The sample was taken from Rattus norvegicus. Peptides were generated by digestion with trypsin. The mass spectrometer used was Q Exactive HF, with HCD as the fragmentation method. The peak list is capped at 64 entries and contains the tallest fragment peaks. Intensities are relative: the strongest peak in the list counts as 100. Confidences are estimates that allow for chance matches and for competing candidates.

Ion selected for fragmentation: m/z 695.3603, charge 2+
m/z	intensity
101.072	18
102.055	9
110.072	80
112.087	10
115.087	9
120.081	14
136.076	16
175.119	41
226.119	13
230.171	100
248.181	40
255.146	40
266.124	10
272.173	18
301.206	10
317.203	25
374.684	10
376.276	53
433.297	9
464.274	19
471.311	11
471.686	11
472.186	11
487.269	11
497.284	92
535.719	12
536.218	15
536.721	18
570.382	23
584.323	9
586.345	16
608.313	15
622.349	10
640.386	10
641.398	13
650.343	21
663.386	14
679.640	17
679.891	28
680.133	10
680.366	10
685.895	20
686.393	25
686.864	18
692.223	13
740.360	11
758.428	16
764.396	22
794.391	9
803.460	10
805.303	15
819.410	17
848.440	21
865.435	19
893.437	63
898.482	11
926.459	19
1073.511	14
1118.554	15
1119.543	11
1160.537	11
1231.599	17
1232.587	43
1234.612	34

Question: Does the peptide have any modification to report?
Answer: Yes, as follows: a TMT 6/10/11-plex tag on the N-terminus.

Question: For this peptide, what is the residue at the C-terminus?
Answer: Residue: arginine (R).

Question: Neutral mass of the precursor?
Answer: That works out to 1388.706 Da: (m/z − 1.00728) × 2.

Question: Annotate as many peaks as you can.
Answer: y1 +R = 175.119; y2 +P = 272.173; y4 +PQ = 497.284; y6 +NE = 740.360; y7 +W = 926.459; y8 +F = 1073.511; b1 +[+229.1629]-S = 317.203; b2 +F = 464.274; b3 +W = 650.343; b4 +N = 764.396; b5 +E = 893.437; b7 +PQ = 1118.554; y2-NH3 = 255.146; y5-H2O = 608.313; a3 = 622.349; imm Q = 101.072; imm E = 102.055; imm R-NH3 = 112.087; imm F = 120.081; whole tag = 230.171

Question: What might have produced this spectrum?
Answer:
  [+229.1629]-SFWNEPQPR | 99%

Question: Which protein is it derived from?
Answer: Nipsnap homolog 1 (Nipsnap1, A0A8I6ALY8), residues 201 to 209.